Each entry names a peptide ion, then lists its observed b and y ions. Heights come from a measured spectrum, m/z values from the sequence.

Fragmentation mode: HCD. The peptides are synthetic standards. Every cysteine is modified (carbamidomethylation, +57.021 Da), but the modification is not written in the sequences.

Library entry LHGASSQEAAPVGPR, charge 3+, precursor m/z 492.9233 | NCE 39
165.100 53 y3^2
175.119 264 y1
251.150 497 b2
263.161 317 y5^2
272.172 57 y2
308.172 329 b3
329.193 275 y3
379.209 103 b4
428.262 223 y4
466.241 130 b5
525.314 999 y5
553.273 175 b6
596.352 230 y6
667.389 221 y7
681.331 218 b7
796.431 91 y8
810.374 134 b8

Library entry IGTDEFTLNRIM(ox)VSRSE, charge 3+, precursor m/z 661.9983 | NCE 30
148.060 41 y1
171.113 301 b2
235.092 20 y2
272.160 96 b3
387.187 86 b4
391.194 7 y3
419.210 6 y7^2
478.226 28 y4
497.261 54 y8^2
516.230 33 b5
554.282 216 y9^2
574.291 11 b10^2
577.294 36 y5
610.824 295 y10^2
661.348 751 y11^2
663.298 11 b6
724.329 46 y6
734.882 863 y12^2
799.404 441 y13^2
837.413 33 y7
856.917 415 y14^2
875.451 168 b15^2
877.430 18 b8
907.441 325 y15^2
935.952 999 y16^2

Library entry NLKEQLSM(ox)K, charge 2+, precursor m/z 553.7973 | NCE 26
147.113 145 y1
228.134 337 b2
294.148 108 y2
356.229 51 b3
381.180 260 y3
440.234 890 y7^2
485.272 152 b4
494.264 144 y4
496.776 464 y8^2
613.330 94 b5
622.323 237 y5
726.414 162 b6
751.365 869 y6
813.446 63 b7
879.460 999 y7
960.482 91 b8

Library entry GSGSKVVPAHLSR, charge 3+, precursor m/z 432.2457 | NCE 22
145.061 127 b2
175.119 55 y1
256.651 926 y4^2
258.642 13 b6^2
262.151 235 y2
289.114 45 b4
292.169 24 y5^2
308.177 46 b7^2
340.696 999 y6^2
356.703 250 b8^2
375.235 966 y3
390.230 141 y7^2
392.222 41 b9^2
439.764 133 y8^2
460.751 670 b10^2
503.811 187 y9^2
512.294 543 y4
516.278 298 b6
517.293 178 b11^2
547.327 77 y10^2
560.809 28 b12^2
575.838 383 y11^2
583.331 247 y5
615.346 595 b7
619.354 21 y12^2
680.384 449 y6
779.452 48 y7
783.436 532 b9
878.521 18 y8

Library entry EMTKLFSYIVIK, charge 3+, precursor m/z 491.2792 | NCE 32
147.113 720 y1
180.136 20 y3^2
236.678 71 y4^2
260.197 955 y2
261.090 39 b2
318.210 42 y5^2
359.265 962 y3
361.726 18 y6^2
362.138 8 b3
435.260 53 y7^2
472.349 999 y4
490.233 9 b4
491.802 10 y8^2
555.850 126 y9^2
603.317 32 b5
606.374 109 y10^2
635.413 512 y5
671.894 28 y11^2
722.445 793 y6
750.385 14 b6
837.417 15 b7
869.513 297 y7
982.597 216 y8
1000.481 14 b8
1110.692 9 y9
1113.565 7 b9

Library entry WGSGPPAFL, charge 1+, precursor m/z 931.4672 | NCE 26
388.162 27 b4
447.260 78 y4
485.214 129 b5
544.313 999 y5
582.267 41 b6
601.334 228 y6
653.304 381 b7
688.366 130 y7
745.388 55 y8
800.373 475 b8

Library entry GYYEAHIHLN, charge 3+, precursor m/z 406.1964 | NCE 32
133.061 917 y1
246.145 354 y2
317.177 229 y5^2
352.696 151 y6^2
383.204 999 y3
496.288 267 y4
498.749 382 y8^2
633.347 339 y5
704.384 474 y6
833.426 209 y7

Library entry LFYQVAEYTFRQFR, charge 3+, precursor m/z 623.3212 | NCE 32
175.119 26 y1
261.160 139 b2
322.187 3 y2
377.211 2 y5^2
424.223 12 b3
427.735 5 y6^2
450.246 12 y3
509.267 63 y7^2
552.282 8 b4
573.788 34 y8^2
609.307 247 y9^2
651.350 4 b5
658.841 392 y10^2
722.870 353 y11^2
804.402 999 y12^2
877.936 216 y13^2
1017.526 4 y7
1217.606 8 y9

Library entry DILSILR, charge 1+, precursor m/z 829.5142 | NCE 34
175.119 811 y1
229.118 379 b2
288.203 122 y2
342.202 336 b3
401.287 63 y3
429.234 490 b4
488.319 73 y4
542.318 85 b5
601.403 73 y5
655.403 33 b6
714.487 999 y6

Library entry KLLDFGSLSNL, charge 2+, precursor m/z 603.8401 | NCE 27
132.102 311 y1
242.186 92 b2
246.145 563 y2
333.177 280 y3
355.270 258 b3
381.213 59 b7^2
437.755 56 b8^2
446.261 57 y4
470.297 341 b4
481.271 161 b9^2
533.293 32 y5
538.293 96 b10^2
590.314 64 y6
617.366 275 b5
674.387 154 b6
737.383 93 y7
761.419 774 b7
852.410 49 y8
874.503 999 b8
961.535 930 b9
965.494 38 y9
1075.578 642 b10

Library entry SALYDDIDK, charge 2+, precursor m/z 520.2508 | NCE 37
147.113 268 y1
159.076 710 b2
262.140 862 y2
272.160 128 b3
375.224 371 y3
384.674 8 y6^2
490.251 419 y4
605.278 642 y5
768.341 999 y6
881.425 372 y7
952.462 30 y8

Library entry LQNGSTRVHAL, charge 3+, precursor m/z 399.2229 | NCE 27
132.102 203 y1
203.139 215 y2
242.150 266 b2
340.198 103 y3
420.738 189 y8^2
477.759 999 y9^2
532.783 497 b10^2
541.789 650 y10^2
696.415 98 y6
783.447 67 y7
840.469 201 y8
954.512 54 y9

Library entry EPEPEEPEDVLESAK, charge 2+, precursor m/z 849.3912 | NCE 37
147.113 125 y1
218.150 75 y2
227.103 999 b2
305.182 250 y3
356.145 619 b3
434.225 242 y4
494.253 54 y9^2
547.309 330 y5
582.241 54 b5
646.377 181 y6
671.822 67 y12^2
711.283 20 b6
761.404 150 y7
890.447 70 y8
987.499 765 y9
1052.406 20 b9
1116.542 152 y10
1151.474 19 b10
1245.584 74 y11
1342.637 158 y12
1471.680 6 y13

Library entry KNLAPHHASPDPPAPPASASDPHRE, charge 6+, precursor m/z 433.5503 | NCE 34
148.060 30 y1
221.114 63 y3^2
243.145 32 b2
269.640 979 y4^2
304.162 121 y2
319.507 32 b9^3
327.154 39 y5^2
331.193 19 b6^2
351.858 14 b10^3
356.169 18 y10^3
356.229 49 b3
370.670 71 y6^2
388.520 104 y11^3
390.200 118 b11^3
399.722 122 b7^2
406.188 71 y7^2
422.551 65 b12^3
427.266 86 b4
435.241 143 b8^2
441.220 314 y3
444.549 9 y13^3
449.704 119 y8^2
454.902 16 b13^3
476.900 30 y14^3
478.581 13 b14^3
478.757 398 b9^2
485.223 55 y9^2
527.283 30 b10^2
533.749 189 y10^2
538.273 948 y4
582.276 182 y11^2
584.797 999 b11^2
617.794 9 y12^2
633.323 286 b12^2
653.300 69 y5
661.378 111 b6
666.321 8 y13^2
681.849 10 b13^2
717.368 54 b14^2
740.332 133 y6
798.437 18 b7
811.369 59 y7
869.474 16 b8
898.401 100 y8
956.506 13 b9
969.438 59 y9
1066.491 27 y10
1168.586 15 b11